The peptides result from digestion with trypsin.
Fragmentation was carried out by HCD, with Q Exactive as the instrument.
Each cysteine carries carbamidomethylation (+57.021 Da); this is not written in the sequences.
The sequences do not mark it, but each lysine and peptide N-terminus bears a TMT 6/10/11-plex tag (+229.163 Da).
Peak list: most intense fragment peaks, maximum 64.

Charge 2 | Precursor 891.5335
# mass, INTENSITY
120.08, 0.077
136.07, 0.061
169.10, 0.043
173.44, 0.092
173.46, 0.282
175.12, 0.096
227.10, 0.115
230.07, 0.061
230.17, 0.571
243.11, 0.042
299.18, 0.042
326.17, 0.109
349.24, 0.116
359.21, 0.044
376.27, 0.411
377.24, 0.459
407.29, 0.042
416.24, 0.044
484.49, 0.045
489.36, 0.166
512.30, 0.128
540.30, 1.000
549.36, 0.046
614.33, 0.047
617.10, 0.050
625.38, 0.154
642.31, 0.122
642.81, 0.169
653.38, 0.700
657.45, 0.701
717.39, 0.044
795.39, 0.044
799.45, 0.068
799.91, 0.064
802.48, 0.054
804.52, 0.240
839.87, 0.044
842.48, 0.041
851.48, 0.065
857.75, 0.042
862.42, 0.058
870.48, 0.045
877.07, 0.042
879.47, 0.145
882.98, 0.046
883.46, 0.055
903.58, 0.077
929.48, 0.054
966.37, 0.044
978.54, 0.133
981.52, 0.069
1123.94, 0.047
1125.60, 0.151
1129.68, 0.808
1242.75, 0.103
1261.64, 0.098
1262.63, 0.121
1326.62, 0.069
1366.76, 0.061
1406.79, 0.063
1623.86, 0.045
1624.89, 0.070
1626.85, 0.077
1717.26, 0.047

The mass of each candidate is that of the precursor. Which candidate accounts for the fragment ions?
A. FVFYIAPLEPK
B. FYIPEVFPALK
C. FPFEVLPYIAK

Answer: B
b and y ions matched in the spectrum: 3 for A, 14 for B and 3 for C.

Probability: 0.99
Fragment matches: {"120.08": "F immonium", "136.07": "Y immonium", "169.10": "int PA", "227.10": "int PE", "230.17": "whole tag", "326.17": "int PEV", "349.24": "a(1)", "376.27": "y(1)", "377.24": "b(1)", "489.36": "y(2)", "512.30": "a(2)", "540.30": "b(2)", "625.38": "a(3)", "653.38": "b(3)", "657.45": "y(4)", "804.52": "y(5)", "851.48": "a(5)", "879.47": "b(5)", "903.58": "y(6)", "978.54": "b(6)", "1125.60": "b(7)", "1129.68": "y(8)", "1242.75": "y(9)", "1406.79": "b(10)"}